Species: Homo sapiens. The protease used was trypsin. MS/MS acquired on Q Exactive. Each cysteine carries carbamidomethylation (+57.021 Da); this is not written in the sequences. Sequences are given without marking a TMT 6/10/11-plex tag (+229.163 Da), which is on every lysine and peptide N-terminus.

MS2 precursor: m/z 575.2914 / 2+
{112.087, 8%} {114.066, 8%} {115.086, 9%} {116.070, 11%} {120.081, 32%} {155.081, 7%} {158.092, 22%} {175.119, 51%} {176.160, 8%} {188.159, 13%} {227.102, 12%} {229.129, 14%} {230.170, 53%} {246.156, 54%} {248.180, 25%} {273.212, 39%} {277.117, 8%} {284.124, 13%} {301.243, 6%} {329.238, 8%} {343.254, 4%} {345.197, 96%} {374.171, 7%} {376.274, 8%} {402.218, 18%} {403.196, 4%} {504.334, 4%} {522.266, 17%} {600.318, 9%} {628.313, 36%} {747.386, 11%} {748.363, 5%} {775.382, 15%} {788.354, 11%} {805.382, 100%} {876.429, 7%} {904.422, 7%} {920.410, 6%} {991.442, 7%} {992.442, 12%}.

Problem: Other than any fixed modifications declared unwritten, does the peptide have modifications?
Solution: Yes, the peptide carries deamidation on N1.

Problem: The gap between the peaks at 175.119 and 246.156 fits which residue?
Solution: Measured gap 71.037 versus residue mass 71.037: a match to alanine (A).

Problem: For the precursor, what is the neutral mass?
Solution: Mass (neutral) 1148.568 Da, computed as (m/z − 1.00728) × 2.

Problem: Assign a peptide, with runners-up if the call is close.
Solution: N(+0.98)GPEFEAR - 99%

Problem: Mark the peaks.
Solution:
175.12  y1
246.16  y2
522.27  y4
748.36  y6
805.38  y7
403.20  y7++
345.20  b1
402.22  b2
628.31  b4
775.38  b5
904.42  b6
158.09  y1-NH3
229.13  y2-NH3
788.35  y7-NH3
600.32  a4
747.39  a5
876.43  a6
155.08  internal-GP
227.10  internal-PE
277.12  internal-EF
284.12  internal-GPE
374.17  internal-PEF
112.09  imm(R-NH3)
120.08  imm(F)
230.17  cleaved tag

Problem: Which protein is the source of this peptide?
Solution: Splicing factor 3A subunit 1 (SF3A1, Q15459), residues 63 to 70.

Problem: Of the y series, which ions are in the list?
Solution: y1, y2, y4, y6 and y7.

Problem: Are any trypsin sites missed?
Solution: None present.

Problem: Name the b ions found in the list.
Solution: b1, b2, b4, b5 and b6.